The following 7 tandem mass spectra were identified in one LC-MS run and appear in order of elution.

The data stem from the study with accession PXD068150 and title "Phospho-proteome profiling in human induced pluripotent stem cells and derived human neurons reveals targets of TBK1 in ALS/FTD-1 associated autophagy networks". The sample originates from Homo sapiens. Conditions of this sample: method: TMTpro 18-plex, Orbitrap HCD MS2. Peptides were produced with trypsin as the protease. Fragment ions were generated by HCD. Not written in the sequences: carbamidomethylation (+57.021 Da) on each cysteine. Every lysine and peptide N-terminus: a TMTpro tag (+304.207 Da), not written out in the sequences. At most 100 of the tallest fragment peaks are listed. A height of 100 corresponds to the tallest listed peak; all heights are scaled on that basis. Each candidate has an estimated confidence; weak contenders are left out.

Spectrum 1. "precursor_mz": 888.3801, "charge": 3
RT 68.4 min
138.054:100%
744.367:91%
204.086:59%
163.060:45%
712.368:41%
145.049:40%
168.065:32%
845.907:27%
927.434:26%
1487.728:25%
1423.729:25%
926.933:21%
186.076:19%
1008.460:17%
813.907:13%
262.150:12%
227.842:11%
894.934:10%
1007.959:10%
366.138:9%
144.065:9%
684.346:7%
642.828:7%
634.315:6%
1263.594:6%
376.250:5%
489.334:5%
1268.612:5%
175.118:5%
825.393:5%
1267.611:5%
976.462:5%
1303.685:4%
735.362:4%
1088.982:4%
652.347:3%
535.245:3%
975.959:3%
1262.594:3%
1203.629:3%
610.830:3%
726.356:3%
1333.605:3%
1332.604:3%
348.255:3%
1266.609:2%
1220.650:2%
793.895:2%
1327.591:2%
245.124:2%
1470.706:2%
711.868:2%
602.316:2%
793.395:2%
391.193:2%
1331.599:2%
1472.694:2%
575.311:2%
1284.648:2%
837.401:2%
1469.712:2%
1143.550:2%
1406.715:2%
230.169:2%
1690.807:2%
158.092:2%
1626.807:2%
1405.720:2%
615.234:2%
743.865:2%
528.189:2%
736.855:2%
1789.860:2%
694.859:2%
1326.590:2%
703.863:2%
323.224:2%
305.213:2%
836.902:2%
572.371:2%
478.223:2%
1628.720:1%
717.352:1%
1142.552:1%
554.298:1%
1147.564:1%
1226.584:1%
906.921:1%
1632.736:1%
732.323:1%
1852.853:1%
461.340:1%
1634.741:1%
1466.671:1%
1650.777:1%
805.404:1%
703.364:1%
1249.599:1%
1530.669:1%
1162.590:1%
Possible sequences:
#1 ALM[Oxidation]N[Glycan:HexNAc2Hex6]GSESR (90%)
Molecular formula: C97[13C]7H176N16[15N]2O59S; Mass error: -1.4 ppm; Explained intensity: 61%
Interpreted peaks:
175.118,y(1)
262.150,y(2)
391.193,y(3)
478.223,y(4)
535.245,y(5)
376.250,b(1)
489.334,b(2)
158.092,y(1)-NH3
245.124,y(2)-NH3
732.323,y(7)-CH4SO
572.371,b(3)-CH4SO
348.255,a(1)
461.340,a(2)
138.054,HexNAc fragment oxonium
144.065,HexNAc fragment oxonium
168.065,HexNAc-2H2O oxonium
186.076,HexNAc-H2O oxonium
204.086,HexNAc oxonium
366.138,HexHexNAc oxonium
528.189,Hex2HexNAc oxonium
642.828,Y0 2+
744.367,Y1 2+
845.907,Y2 2+
926.933,Y3 2+
1007.959,Y4 2+
1088.982,Y5 2+
1284.648,Y0
1487.728,Y1
1690.807,Y2
1852.853,Y3
305.213,tag ion
927.434,Y3 2+ iso1
1008.460,Y4 2+ iso1

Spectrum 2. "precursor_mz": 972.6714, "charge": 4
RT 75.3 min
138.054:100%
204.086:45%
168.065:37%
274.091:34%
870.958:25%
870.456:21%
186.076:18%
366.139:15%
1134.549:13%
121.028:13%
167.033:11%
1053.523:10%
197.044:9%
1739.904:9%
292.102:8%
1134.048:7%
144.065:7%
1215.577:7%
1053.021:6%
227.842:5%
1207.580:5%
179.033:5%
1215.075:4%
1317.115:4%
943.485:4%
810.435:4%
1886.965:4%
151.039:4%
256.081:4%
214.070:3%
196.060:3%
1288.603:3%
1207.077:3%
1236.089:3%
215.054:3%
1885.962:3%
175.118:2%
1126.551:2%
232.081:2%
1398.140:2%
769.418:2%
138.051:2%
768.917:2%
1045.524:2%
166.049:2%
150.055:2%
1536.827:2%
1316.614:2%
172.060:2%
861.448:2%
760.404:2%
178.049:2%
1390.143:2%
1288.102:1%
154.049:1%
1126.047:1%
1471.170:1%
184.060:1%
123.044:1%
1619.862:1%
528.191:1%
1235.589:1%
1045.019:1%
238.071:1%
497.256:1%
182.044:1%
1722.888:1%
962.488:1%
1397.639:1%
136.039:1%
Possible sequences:
#1 GN[Glycan:HexNAc4Hex5Fuc1NeuAc2]VTQHVQGHR (90%)
Molecular formula: C148[13C]7H252N28[15N]2O84; Mass error: +0.5 ppm; Explained intensity: 77%
Interpreted peaks:
175.118,y(1)
497.256,y(4)
861.448,y(7)
962.488,y(8)
138.054,HexNAc fragment oxonium
144.065,HexNAc fragment oxonium
168.065,HexNAc-2H2O oxonium
186.076,HexNAc-H2O oxonium
204.086,HexNAc oxonium
274.091,NeuAc-H2O oxonium
292.102,NeuAc oxonium
366.139,HexHexNAc oxonium
528.191,Hex2HexNAc oxonium
768.917,Y0 2+
870.456,Y1 2+
943.485,Y1+Fuc 2+
1045.019,Y2+Fuc 2+
1053.021,Y3 2+
1134.048,Y4 2+
1215.075,Y5 2+
1536.827,Y0
1739.904,Y1
1885.962,Y1+Fuc
769.418,Y0 2+ iso1
870.958,Y1 2+ iso1
1045.524,Y2+Fuc 2+ iso1
1053.523,Y3 2+ iso1
1134.549,Y4 2+ iso1
1215.577,Y5 2+ iso1
1886.965,Y1+Fuc iso1

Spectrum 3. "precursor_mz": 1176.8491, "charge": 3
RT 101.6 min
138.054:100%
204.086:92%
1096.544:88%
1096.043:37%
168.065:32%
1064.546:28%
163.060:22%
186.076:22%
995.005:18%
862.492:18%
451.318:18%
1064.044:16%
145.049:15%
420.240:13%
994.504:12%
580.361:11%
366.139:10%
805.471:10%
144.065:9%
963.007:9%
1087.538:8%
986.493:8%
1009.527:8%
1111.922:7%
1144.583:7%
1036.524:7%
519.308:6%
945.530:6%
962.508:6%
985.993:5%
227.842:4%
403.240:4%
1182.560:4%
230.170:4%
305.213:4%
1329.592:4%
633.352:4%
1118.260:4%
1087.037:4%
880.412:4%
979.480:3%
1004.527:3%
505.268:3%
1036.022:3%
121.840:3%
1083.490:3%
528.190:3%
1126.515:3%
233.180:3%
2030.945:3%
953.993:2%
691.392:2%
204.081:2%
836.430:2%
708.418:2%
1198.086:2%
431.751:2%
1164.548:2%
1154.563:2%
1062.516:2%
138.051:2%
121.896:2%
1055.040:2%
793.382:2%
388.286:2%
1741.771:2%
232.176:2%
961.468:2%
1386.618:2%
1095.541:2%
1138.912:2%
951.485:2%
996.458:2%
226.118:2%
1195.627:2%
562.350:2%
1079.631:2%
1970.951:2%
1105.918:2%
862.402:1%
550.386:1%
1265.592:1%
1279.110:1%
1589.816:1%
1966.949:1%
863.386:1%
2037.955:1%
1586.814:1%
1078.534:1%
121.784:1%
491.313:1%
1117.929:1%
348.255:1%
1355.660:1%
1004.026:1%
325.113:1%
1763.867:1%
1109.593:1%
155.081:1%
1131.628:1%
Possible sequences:
#1 DVN[Glycan:HexNAc2Hex7]CSVM[Oxidation]GPQEK (90%)
Molecular formula: C128[13C]14H236N20[15N]4O73S2; Mass error: -0.9 ppm; Explained intensity: 71%
Interpreted peaks:
451.318,y(1)
580.361,y(2)
708.418,y(3)
805.471,y(4)
403.240,y(4) 2+
862.492,y(5)
431.751,y(5) 2+
1009.527,y(6)
505.268,y(6) 2+
1195.627,y(8)
1355.660,y(9)
420.240,b(1)
519.308,b(2)
633.352,b(3)
793.382,b(4)
880.412,b(5)
979.480,b(6)
1126.515,b(7)
562.350,y(2)-H2O
691.392,y(3)-NH3
945.530,y(6)-CH4SO
1131.628,y(8)-CH4SO
862.402,b(5)-H2O
863.386,b(5)-NH3
961.468,b(6)-H2O
1062.516,b(7)-CH4SO
491.313,a(2)
951.485,a(6)
138.054,HexNAc fragment oxonium
144.065,HexNAc fragment oxonium
168.065,HexNAc-2H2O oxonium
186.076,HexNAc-H2O oxonium
204.086,HexNAc oxonium
366.139,HexHexNAc oxonium
528.190,Hex2HexNAc oxonium
994.504,Y0 2+
1096.043,Y1 2+
155.081,internal GP
226.118,internal PQ
305.213,tag ion
995.005,Y0 2+ iso1
1096.544,Y1 2+ iso1

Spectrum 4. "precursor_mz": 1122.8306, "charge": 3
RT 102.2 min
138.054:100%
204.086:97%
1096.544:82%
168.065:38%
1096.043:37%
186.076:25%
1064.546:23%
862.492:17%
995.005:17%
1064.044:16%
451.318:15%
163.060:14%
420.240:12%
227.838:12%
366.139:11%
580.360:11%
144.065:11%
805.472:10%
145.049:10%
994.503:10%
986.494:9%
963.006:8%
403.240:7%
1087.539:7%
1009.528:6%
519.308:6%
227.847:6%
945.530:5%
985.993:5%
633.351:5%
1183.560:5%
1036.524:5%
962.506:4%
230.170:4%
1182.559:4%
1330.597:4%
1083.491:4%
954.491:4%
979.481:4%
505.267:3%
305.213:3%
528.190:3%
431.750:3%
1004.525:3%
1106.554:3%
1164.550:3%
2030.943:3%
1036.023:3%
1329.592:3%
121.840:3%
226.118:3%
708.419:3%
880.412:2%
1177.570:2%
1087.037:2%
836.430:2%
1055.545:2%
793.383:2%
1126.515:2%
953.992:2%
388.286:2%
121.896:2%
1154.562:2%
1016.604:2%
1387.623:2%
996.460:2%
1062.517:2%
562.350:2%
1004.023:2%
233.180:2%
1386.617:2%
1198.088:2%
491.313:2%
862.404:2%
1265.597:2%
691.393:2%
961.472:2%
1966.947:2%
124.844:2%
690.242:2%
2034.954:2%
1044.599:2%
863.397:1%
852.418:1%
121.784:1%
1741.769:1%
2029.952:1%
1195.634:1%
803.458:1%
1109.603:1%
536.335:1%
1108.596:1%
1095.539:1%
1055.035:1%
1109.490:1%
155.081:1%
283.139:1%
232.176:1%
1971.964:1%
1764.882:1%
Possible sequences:
#1 DVN[Glycan:HexNAc2Hex6]CSVM[Oxidation]GPQEK (90%)
Molecular formula: C122[13C]14H226N20[15N]4O68S2; Mass error: -1.7 ppm; Explained intensity: 73%
Interpreted peaks:
451.318,y(1)
580.360,y(2)
708.419,y(3)
805.472,y(4)
403.240,y(4) 2+
862.492,y(5)
431.750,y(5) 2+
1009.528,y(6)
505.267,y(6) 2+
1108.596,y(7)
1195.634,y(8)
420.240,b(1)
519.308,b(2)
633.351,b(3)
793.383,b(4)
880.412,b(5)
979.481,b(6)
1126.515,b(7)
562.350,y(2)-H2O
691.393,y(3)-NH3
945.530,y(6)-CH4SO
1044.599,y(7)-CH4SO
862.404,b(5)-H2O
961.472,b(6)-H2O
1062.517,b(7)-CH4SO
1109.490,b(7)-NH3
491.313,a(2)
852.418,a(5)
138.054,HexNAc fragment oxonium
144.065,HexNAc fragment oxonium
168.065,HexNAc-2H2O oxonium
186.076,HexNAc-H2O oxonium
204.086,HexNAc oxonium
366.139,HexHexNAc oxonium
528.190,Hex2HexNAc oxonium
994.503,Y0 2+
1096.043,Y1 2+
155.081,internal GP
226.118,internal PQ
283.139,internal GPQ
305.213,tag ion
995.005,Y0 2+ iso1
1096.544,Y1 2+ iso1
1109.603,y(7) iso1

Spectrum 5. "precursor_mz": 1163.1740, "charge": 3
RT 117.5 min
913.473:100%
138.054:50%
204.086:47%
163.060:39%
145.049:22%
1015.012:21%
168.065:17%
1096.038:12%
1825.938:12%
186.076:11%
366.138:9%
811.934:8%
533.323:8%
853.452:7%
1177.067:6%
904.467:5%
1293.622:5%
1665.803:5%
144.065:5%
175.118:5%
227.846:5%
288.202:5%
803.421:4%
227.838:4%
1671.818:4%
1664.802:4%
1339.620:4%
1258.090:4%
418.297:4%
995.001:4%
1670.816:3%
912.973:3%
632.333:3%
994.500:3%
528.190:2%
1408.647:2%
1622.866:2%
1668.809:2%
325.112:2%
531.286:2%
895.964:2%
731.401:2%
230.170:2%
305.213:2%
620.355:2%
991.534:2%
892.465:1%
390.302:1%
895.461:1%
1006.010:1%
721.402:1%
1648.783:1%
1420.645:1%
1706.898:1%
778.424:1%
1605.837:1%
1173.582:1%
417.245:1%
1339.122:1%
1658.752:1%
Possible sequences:
#1 IDSTGN[Glycan:HexNAc2Hex9]VTNELR (90%)
Molecular formula: C131[13C]7H232N20[15N]2O80; Mass error: +1.8 ppm; Explained intensity: 71%
Interpreted peaks:
175.118,y(1)
288.202,y(2)
417.245,y(3)
531.286,y(4)
632.333,y(5)
731.401,y(6)
418.297,b(1)
533.323,b(2)
620.355,b(3)
721.402,b(4)
778.424,b(5)
892.465,b(6)
991.534,b(7)
390.302,a(1)
138.054,HexNAc fragment oxonium
144.065,HexNAc fragment oxonium
168.065,HexNAc-2H2O oxonium
186.076,HexNAc-H2O oxonium
204.086,HexNAc oxonium
366.138,HexHexNAc oxonium
528.190,Hex2HexNAc oxonium
811.934,Y0 2+
913.473,Y1 2+
1015.012,Y2 2+
1096.038,Y3 2+
1177.067,Y4 2+
1258.090,Y5 2+
1622.866,Y0
1825.938,Y1
305.213,tag ion

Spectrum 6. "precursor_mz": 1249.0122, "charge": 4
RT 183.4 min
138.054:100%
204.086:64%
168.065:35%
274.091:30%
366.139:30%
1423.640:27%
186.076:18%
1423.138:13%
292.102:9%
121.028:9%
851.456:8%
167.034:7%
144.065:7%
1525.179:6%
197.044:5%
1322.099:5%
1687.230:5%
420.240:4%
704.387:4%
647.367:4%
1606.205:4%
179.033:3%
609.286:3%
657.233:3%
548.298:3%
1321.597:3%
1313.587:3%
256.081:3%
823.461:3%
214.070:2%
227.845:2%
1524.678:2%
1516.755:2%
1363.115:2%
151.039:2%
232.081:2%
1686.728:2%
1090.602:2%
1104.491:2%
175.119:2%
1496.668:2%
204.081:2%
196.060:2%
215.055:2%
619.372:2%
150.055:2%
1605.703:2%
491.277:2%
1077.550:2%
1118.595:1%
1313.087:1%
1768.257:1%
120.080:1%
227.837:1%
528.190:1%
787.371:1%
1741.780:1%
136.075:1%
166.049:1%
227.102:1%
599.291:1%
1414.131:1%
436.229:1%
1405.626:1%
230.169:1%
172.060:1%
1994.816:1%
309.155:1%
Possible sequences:
#1 DAGVGFPEYQEEDNSTYNFR plus an N-glycan near 2351 Da; its composition is open (90%)
Interpreted peaks:
175.119,y(1)
436.229,y(3)
599.291,y(4)
787.371,y(6)
420.240,b(1)
491.277,b(2)
548.298,b(3)
647.367,b(4)
704.387,b(5)
851.456,b(6)
1077.550,b(8)
1741.780,b(13)
619.372,a(4)
823.461,a(6)
138.054,HexNAc fragment oxonium
144.065,HexNAc fragment oxonium
168.065,HexNAc-2H2O oxonium
186.076,HexNAc-H2O oxonium
204.086,HexNAc oxonium
366.139,HexHexNAc oxonium
528.190,Hex2HexNAc oxonium
1321.597,Y0 2+
1423.138,Y1 2+
1524.678,Y2 2+
1605.703,Y3 2+
1686.728,Y4 2+
227.102,internal PE
120.080,imm(F)
136.075,imm(Y)
1322.099,Y0 2+ iso1
1423.640,Y1 2+ iso1
1525.179,Y2 2+ iso1
1606.205,Y3 2+ iso1
1687.230,Y4 2+ iso1

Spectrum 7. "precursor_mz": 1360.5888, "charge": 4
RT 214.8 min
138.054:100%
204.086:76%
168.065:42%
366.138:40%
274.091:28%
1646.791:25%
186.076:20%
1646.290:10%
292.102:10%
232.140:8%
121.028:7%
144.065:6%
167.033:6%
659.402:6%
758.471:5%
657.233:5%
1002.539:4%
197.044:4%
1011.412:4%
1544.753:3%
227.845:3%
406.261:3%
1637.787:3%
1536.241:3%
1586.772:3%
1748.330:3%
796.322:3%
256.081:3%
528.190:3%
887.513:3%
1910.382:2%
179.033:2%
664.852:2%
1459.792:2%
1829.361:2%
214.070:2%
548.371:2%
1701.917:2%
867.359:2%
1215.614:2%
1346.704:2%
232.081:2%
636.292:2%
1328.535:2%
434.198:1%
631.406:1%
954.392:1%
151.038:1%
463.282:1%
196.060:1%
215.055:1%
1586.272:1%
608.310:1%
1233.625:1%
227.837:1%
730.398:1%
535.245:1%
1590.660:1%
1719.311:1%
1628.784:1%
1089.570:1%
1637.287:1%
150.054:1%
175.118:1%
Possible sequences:
#1 TGPVVEDSGSLLLEYVN[Glycan:HexNAc4Hex5Fuc1NeuAc2]GSACTTSDGR (90%)
Molecular formula: C213[13C]7H357N39[15N]2O114S; Mass error: -0.6 ppm; Explained intensity: 87%
Interpreted peaks:
175.118,y(1)
232.140,y(2)
434.198,y(4)
535.245,y(5)
636.292,y(6)
796.322,y(7)
867.359,y(8)
954.392,y(9)
1011.412,y(10)
406.261,b(1)
463.282,b(2)
659.402,b(4)
758.471,b(5)
887.513,b(6)
1002.539,b(7)
1089.570,b(8)
1233.625,b(10)
1346.704,b(11)
1459.792,b(12)
1701.917,b(14)
1215.614,b(10)-H2O
631.406,a(4)
138.054,HexNAc fragment oxonium
144.065,HexNAc fragment oxonium
168.065,HexNAc-2H2O oxonium
186.076,HexNAc-H2O oxonium
204.086,HexNAc oxonium
274.091,NeuAc-H2O oxonium
292.102,NeuAc oxonium
366.138,HexHexNAc oxonium
528.190,Hex2HexNAc oxonium
657.233,HexHexNAcNeuAc oxonium
1544.753,Y0 2+
1646.290,Y1 2+
1719.311,Y1+Fuc 2+
1646.791,Y1 2+ iso1